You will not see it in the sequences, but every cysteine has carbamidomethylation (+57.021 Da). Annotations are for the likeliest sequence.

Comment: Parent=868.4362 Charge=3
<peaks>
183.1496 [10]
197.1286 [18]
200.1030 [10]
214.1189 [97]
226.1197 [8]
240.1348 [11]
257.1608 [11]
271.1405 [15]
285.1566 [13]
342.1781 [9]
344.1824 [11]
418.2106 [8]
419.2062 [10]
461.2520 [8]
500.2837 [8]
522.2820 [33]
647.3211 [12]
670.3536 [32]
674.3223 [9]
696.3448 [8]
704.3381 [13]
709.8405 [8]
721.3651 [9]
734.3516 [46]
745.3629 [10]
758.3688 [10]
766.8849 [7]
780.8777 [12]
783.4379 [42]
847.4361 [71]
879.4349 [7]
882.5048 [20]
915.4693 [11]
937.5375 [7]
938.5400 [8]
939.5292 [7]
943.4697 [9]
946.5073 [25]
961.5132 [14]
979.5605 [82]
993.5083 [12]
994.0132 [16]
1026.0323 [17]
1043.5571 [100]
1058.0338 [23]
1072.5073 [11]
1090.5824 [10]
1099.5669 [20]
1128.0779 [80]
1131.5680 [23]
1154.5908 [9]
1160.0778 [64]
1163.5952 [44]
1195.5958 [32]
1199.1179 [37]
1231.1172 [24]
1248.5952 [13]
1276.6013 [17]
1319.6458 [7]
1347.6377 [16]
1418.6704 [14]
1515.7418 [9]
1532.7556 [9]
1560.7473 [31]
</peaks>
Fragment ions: {"y3+": 344.1824, "y4+": 500.2837, "y5+": 647.3211, "y6+": 734.3516, "y7+": 847.4361, "y8+": 946.5073, "y9+": 1043.5571, "y9++": 522.2820, "y10+": 1154.5908, "y17++": 993.5083, "y18++": 1058.0338, "y19++": 1131.5680, "y20++": 1160.0778, "y21++": 1195.5958, "y22++": 1231.1172, "b3+": 214.1189, "b4+": 285.1566, "b5+": 342.1781, "b15+": 1560.7473, "b15++": 780.8777, "y6-CH4SO+": 670.3536, "y7-CH4SO+": 783.4379, "y8-CH4SO+": 882.5048, "y9-CH4SO+": 979.5605, "y17-CH4SO++": 961.5132, "y18-CH4SO++": 1026.0323, "y19-CH4SO++": 1099.5669, "y20-CH4SO++": 1128.0779, "y21-CH4SO++": 1163.5952, "y22-CH4SO++": 1199.1179, "a4+": 257.1608, "a15+": 1532.7556, "int PV": 197.1286, "int AAG": 200.1030, "int AAAG": 271.1405, "int DRF": 419.2062, "y17++ iso1": 994.0132}
Candidate sequences:
1. AAAAGFEKGIDRFDE(-h2o)PVLSM(ox)RPLD | 60%
2. AAAAGFEKGIDRFD(-h2o)EPVLSM(ox)RPLD | 10%
3. AAAAGFEKGID(-h2o)RFDEPVLSM(ox)RPLD | 10%
Too few site-determining ions to place the modification firmly.
From protein: Photosystem II CP43 reaction center protein (psbC, P10898); Position in protein: 438-461; Species: Chlamydomonas reinhardtii

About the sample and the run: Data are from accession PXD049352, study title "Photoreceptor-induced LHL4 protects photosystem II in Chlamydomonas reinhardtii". Sample from Chlamydomonas reinhardtii. Digestion was done with trypsin. Mass spectrometer used: Orbitrap Exploris 480.